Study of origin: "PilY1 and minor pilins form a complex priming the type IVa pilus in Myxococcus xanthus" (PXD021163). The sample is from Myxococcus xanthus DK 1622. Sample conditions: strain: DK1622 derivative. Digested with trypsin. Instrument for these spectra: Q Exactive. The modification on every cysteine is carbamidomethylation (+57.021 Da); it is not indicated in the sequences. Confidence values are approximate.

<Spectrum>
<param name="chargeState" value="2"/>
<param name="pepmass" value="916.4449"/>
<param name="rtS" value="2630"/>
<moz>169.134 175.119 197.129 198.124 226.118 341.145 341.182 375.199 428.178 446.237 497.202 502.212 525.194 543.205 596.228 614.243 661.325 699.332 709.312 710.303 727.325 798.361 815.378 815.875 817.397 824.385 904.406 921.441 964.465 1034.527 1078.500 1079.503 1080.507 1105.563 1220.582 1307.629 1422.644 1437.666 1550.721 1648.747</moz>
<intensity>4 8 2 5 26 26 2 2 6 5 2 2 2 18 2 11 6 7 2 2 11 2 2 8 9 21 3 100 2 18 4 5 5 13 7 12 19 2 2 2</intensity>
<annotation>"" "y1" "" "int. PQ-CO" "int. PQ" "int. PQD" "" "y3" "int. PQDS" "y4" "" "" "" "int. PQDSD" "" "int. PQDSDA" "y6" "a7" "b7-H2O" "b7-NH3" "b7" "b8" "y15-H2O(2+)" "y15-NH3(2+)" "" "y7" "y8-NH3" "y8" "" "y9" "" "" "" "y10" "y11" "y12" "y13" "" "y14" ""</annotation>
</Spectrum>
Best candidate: LAPQDSDALPYSQAAER
Confidence in the match: 0.99
Also possible: none close
PTMs: none
Theoretical neutral mass: 1830.8748 Da
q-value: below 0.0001
Taxon: Myxococcus xanthus